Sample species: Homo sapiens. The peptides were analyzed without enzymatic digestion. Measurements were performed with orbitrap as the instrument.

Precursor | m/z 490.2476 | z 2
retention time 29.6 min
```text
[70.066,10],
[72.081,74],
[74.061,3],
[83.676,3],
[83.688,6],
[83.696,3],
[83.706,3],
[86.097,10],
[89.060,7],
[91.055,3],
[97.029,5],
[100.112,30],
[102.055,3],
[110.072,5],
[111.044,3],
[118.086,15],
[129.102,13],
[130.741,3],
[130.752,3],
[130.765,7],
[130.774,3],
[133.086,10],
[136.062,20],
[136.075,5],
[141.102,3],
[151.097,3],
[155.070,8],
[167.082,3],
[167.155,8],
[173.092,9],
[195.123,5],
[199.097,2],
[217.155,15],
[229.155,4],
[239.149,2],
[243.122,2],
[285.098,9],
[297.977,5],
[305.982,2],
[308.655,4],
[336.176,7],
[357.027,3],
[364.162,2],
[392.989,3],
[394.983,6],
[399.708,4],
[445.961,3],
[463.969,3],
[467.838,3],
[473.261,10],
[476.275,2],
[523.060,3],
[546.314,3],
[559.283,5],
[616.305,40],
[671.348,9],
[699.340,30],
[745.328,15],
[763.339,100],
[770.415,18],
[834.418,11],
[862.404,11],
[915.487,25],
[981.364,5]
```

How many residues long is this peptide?
9 residues in total.

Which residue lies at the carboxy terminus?
V, that is, valine.

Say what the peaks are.
* 118.086 = y(1)
* 217.155 = y(2)
* 559.283 = b(5)
* 616.305 = b(6)
* 308.655 = b(6)^2
* 763.339 = b(7)
* 862.404 = b(8)
* 699.340 = b(7)-CH4SO
* 745.328 = b(7)-H2O
* 74.061 = a(1)
* 834.418 = a(8)
* 173.092 = internal AT
* 72.081 = V immonium
* 102.055 = E immonium

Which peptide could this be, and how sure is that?
#1 TRATEGM(ox)VV (prob. 0.99)

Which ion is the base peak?
The peak at m/z 763.339 is b(7): the first 7 residues (TRATEGM), charge 1+.